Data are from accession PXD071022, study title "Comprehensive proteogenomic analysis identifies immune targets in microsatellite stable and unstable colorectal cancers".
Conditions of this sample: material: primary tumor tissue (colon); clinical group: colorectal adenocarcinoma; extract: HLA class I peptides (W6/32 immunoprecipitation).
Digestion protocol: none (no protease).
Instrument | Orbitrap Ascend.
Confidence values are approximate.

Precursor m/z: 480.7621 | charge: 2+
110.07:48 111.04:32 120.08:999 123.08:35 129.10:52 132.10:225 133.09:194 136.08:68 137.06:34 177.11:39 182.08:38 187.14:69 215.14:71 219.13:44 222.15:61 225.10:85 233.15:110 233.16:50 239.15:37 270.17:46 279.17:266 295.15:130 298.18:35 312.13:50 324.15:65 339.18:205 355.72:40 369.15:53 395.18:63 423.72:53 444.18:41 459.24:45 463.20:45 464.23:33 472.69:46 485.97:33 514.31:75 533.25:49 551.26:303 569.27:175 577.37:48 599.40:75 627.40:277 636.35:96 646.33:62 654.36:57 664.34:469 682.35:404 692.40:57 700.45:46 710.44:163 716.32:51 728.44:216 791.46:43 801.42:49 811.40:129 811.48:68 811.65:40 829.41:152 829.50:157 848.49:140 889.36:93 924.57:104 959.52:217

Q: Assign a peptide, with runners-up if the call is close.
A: SHSGLSIFI (almost certain, 99%)

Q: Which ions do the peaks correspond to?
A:
120.08,immonium F
664.34,b7-H2O
682.35,b7
551.26,b6-H2O
279.17,y2
132.10,y1
569.27,b6
225.10,b2
654.36,a7
369.15,b4
312.13,b3
110.07,immonium H
464.23,b5-H2O

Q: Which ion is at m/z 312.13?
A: The identity of the m/z 312.13 peak is b3: the first 3 residues (SHS), charge 1+.

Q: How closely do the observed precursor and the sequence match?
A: The error is +2.1 ppm relative to the theoretical m/z of 480.7611.